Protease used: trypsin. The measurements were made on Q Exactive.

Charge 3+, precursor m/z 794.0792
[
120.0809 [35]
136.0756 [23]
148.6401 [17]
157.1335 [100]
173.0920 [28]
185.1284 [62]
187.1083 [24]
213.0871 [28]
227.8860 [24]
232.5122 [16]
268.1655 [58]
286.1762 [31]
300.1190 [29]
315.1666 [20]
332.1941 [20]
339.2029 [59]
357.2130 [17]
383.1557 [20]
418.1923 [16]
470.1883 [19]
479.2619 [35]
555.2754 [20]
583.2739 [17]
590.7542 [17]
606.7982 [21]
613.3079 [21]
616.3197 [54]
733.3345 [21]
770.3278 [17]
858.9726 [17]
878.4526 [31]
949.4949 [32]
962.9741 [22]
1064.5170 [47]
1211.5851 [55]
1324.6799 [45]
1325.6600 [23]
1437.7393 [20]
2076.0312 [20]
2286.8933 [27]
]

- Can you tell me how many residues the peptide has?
  A total of 22 residues.

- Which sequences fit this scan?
  ALTAVSPDSTLLFN(deam)AYVHFQGK [0.99]

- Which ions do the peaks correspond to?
  120.08 immonium F, 136.08 immonium Y, 157.13 a2, 173.09 internal TA, 185.13 b2, 187.11 y2-NH3, 213.09 internal PD, 268.17 b3-H2O, 286.18 b3, 300.12 internal SPD, 315.17 y3-NH3, 332.19 y3, 339.20 b4-H2O, 357.21 b4, 479.26 y4, 616.32 y5, 878.45 y7, 949.49 y8, 962.97 y17^2+, 1064.52 y9, 1211.59 y10, 1324.68 y11